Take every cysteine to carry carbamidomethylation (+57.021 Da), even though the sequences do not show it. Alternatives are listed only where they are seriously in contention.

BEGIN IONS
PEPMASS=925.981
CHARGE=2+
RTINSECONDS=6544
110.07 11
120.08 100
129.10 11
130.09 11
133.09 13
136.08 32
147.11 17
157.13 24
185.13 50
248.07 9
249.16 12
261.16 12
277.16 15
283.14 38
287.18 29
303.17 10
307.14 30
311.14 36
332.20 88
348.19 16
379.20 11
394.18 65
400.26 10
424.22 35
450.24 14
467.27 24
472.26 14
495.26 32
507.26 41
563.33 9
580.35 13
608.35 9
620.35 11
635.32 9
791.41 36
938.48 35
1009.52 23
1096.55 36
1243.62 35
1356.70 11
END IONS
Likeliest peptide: ALFYLFSAFGNILSCK
Probability: 0.99
Calculated mass: 1849.9437 Da
Bond coverage: 13 of 15
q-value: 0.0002
Source protein: Polyadenylate-binding protein 5 (PABPC5, Q96DU9)
Precursor neutral mass: 1849.947 Da
Order not shown by the fragments: A1-L2, G10-N11
Annotated peaks: 120.08 -> F immonium; 129.10 -> y1-H2O+; 130.09 -> y1-NH3+; 136.08 -> Y immonium; 147.11 -> y1+; 157.13 -> a2+; 185.13 -> b2+; 248.07 -> int. SC; 249.16 -> int. YL-CO; 261.16 -> int. LF; 277.16 -> int. YL; 283.14 -> int. FY-CO; 307.14 -> y2+; 311.14 -> int. FY; 332.20 -> b3+; 348.19 -> int. LFS; 394.18 -> y3+; 424.22 -> int. LFY; 467.27 -> a4+; 495.26 -> b4+; 507.26 -> y4+; 580.35 -> a5+; 608.35 -> b5+; 620.35 -> y5+; 791.41 -> y7+; 938.48 -> y8+; 1009.52 -> y9+; 1096.55 -> y10+; 1243.62 -> y11+; 1356.70 -> y12+

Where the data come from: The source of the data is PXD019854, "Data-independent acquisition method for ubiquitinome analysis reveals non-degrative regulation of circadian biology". Organism of origin: Homo sapiens. The sample: strain: U2OS; material: cells; treatment: MG132 (proteasome inhibitor); dose: 10 µM; time: 4 h; medium: DMEM with 10% fetal bovine serum; extract: diGly (K-ε-GG) antibody enrichment; fraction: pool P1. The proteins had been digested by trypsin. Note that the data were acquired on Q Exactive with HCD fragmentation.